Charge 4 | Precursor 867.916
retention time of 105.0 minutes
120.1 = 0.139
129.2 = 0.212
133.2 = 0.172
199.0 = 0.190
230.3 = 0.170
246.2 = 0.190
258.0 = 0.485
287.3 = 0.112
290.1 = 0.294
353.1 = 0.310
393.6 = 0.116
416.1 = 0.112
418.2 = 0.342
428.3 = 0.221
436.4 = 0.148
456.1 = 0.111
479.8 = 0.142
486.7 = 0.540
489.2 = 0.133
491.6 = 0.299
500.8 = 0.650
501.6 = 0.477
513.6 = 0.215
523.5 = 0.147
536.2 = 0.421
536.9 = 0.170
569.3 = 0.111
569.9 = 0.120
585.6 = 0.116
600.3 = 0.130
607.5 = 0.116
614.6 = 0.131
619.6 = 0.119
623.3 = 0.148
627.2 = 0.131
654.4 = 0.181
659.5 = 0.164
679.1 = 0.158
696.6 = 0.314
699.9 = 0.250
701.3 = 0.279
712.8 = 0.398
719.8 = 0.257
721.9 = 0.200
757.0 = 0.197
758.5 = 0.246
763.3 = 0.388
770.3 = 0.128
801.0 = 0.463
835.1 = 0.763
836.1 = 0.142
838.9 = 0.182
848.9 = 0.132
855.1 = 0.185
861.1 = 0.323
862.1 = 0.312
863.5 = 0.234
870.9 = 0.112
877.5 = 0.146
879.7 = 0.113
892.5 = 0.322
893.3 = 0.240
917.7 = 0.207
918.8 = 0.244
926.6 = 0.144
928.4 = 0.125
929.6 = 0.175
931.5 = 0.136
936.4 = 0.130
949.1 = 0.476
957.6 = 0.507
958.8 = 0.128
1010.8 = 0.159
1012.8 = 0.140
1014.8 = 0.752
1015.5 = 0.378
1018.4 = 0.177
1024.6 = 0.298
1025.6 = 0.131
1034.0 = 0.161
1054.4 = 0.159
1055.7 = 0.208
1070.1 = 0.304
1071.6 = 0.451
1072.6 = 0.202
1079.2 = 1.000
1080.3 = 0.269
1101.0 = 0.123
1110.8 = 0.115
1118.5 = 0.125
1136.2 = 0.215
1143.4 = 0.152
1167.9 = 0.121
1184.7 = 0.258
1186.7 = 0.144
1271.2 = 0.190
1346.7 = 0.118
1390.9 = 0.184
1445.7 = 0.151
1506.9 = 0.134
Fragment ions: 489.2 = y4; 877.5 = y7 +DC[Carbamidomethyl]I; 1024.6 = y8 +F; 1390.9 = y12; 892.5 = y15++ +DYD; 949.1 = y16++ +L; 1014.8 = y17++ +M; 1079.2 = y18++ +E; 1143.4 = y19++ +Q; 290.1 = b2 +C[Carbamidomethyl]E; 418.2 = b3 +K; 258.0 = b4++ +P; 701.3 = b6 +GE; 929.6 = b8 +LD; 500.8 = b9++ +A; 1071.6 = b10 +A; 536.2 = b10++; 1184.7 = b11 +I; 1054.4 = b10-NH3; 133.2 = a1; 863.5 = p-H2O++++; 120.1 = immonium F; 1025.6 = y8 13C; 1072.6 = b10 13C
Top candidate: C[Carbamidomethyl]EKPGELDAAIQEMLDYDGPVIFDC[Carbamidomethyl]IVDKK
How sure: 99%
Theoretical neutral mass: 3467.6299 Da
Matched intensity: 33%
Backbone bonds with an ion: 16 of 29
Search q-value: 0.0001
Neutral mass: 3467.635 Da

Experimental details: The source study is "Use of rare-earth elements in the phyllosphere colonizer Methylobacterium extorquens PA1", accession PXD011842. The material is from Methylorubrum extorquens PA1. Experimental condition: strain: PA1; material: bacterial cells. The protein sample was treated with trypsin for digestion. Run on Orbitrap Fusion, fragmented with HCD. MS2 resolution: low (0.5 m/z tolerance).